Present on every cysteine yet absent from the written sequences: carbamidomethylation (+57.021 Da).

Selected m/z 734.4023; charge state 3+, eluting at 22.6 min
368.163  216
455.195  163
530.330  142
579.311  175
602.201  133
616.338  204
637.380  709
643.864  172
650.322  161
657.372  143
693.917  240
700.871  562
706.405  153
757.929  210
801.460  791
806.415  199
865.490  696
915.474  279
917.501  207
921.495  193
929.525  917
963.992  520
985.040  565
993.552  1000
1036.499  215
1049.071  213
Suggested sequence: SQQQQSQIPRPIQNPNIPK, probability 90%
Molecular formula: C94H157N31O30; Precursor error: +6.3 ppm; Explained intensity: 59%; Backbone bonds with an ion: 6 of 18; Precursor neutral mass: 2200.185 Da
Assigned peaks: 455.195 = b(4)-NH3; 637.380 = y(11)++; 693.917 = y(12)++; 706.405 = PRPIQN internal; 801.460 = y(14)++; 865.490 = y(15)++; 929.525 = y(16)++; 985.040 = y(17)-NH3++; 993.552 = y(17)++; 1049.071 = y(18)-NH3++

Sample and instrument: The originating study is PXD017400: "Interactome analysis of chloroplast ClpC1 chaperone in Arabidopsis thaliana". The biological source of the sample is Arabidopsis thaliana. Experimental condition: material: rosette leaf, StrepTactin affinity eluate. The peptides come from proteins digested with trypsin. Measurements were performed with Q Exactive as the instrument.